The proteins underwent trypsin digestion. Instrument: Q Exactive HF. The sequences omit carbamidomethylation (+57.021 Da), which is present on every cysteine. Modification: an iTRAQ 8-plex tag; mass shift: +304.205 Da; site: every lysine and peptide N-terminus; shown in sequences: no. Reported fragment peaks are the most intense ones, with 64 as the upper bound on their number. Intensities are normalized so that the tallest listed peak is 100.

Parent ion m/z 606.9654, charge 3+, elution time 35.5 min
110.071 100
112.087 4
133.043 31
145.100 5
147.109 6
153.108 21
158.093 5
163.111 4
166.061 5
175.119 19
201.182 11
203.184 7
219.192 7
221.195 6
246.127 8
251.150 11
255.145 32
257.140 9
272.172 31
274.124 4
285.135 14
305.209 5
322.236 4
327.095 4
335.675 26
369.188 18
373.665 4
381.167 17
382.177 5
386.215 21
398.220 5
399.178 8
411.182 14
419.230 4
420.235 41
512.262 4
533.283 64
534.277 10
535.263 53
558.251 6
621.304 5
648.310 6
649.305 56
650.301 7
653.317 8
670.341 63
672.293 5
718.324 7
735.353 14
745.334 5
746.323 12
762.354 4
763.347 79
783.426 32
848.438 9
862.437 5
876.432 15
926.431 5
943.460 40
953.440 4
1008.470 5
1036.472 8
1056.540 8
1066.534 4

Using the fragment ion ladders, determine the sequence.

Precursor: m/z 606.9654; charge: 3+; neutral mass: 1817.874 Da.

y series, read from the C-terminus, starting from water plus a proton (19.018):
y1 175.119: +156.101 = R
y2 272.172: +97.053 = P
y3 386.215: +114.043 = N
y4 533.283: +147.068 = F
y5 670.341: +137.058 = H
y6 783.426: +113.085 = L/I
y7 943.460: +160.034 = C(+57.02)
y8 1056.540: +113.080 = L/I
Spacing between the final y ion and MH+: 762.34 = a gap of unknown composition

b-ion series, N-terminus onward, starting at 1.007 (a proton):
b1 420.235: +419.228 = D with the terminal +304.21
b2 535.263: +115.028 = D
b3 649.305: +114.042 = N
b4 763.347: +114.042 = N
b5 876.432: +113.085 = L/I
b6 1036.472: +160.040 = C(+57.02)

So the match is DDNNLCLHFNPR, and its mass works out to 1817.879 Da. The ladders do not distinguish L from I.

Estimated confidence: 0.99
Peak identities: [(110.071, "imm. H"), (112.087, "imm. R-NH3"), (133.043, "imm. C(cam)"), (158.093, "y1-NH3"), (175.119, "y1"), (246.127, "int. LC-CO"), (251.150, "int. LH"), (255.145, "y2-NH3"), (257.140, "int. HF-CO"), (272.172, "y2"), (274.124, "int. LC"), (285.135, "int. HF"), (335.675, "y5++"), (369.188, "y3-NH3"), (386.215, "y3"), (398.220, "int. LHF"), (399.178, "int. HFN"), (411.182, "int. CLH"), (420.235, "b1"), (512.262, "int. LHFN"), (533.283, "y4"), (535.263, "b2"), (558.251, "int. CLHF"), (649.305, "b3"), (653.317, "y5-NH3"), (670.341, "y5"), (735.353, "a4"), (745.334, "b4-H2O"), (746.323, "b4-NH3"), (763.347, "b4"), (783.426, "y6"), (848.438, "a5"), (876.432, "b5"), (926.431, "y7-NH3"), (943.460, "y7"), (1008.470, "a6"), (1036.472, "b6"), (1056.540, "y8")]